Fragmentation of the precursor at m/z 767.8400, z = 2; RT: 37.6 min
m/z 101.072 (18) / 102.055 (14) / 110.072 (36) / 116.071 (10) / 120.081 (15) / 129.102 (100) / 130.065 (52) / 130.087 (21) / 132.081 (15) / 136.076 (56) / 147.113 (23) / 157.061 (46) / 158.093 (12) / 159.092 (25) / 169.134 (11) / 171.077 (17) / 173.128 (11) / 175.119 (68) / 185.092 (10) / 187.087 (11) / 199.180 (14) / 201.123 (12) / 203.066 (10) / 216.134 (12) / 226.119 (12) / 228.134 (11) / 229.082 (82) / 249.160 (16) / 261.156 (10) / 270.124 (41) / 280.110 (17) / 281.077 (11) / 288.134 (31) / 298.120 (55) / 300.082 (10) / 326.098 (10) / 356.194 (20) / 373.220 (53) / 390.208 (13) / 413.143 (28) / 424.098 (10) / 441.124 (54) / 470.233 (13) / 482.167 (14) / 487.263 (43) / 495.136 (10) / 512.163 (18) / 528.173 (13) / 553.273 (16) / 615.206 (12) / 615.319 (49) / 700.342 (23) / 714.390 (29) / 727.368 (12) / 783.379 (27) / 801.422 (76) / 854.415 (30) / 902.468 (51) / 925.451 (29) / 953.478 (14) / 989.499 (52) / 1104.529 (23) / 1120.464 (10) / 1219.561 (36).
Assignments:
m/z 801.422: y7
m/z 175.119: y1
m/z 298.120: b2-H2O
m/z 373.220: y3
m/z 989.499: y9
m/z 902.468: y8
m/z 615.319: y5
m/z 487.263: y4
m/z 1219.561: y11
m/z 288.134: a2
m/z 714.390: y6
m/z 413.143: b3-H2O
m/z 159.092: Imm-W
m/z 1104.529: y10
m/z 356.194: y3-NH3
m/z 101.072: Imm-Q
m/z 102.055: a1
m/z 528.173: b4-H2O
m/z 470.233: y4-NH3
m/z 158.093: y1-NH3
m/z 615.206: b5-H2O
m/z 228.134: int VQ
m/z 203.066: int DS
Leading candidate: EWN[+0.9840]DSTSVQNPTR, 99%
Backbone bonds with an ion: 10 of 12
Order taken from the database: E1-W2, P11-T12

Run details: The sample was obtained from Homo sapiens. Recorded for this sample: material: peripheral blood mononuclear cells; treatment: untreated control; extract: cytoplasmic proteins; method: LC-MS/MS, Q Exactive. Protein digestion was performed with trypsin. Note that fragmentation was by HCD.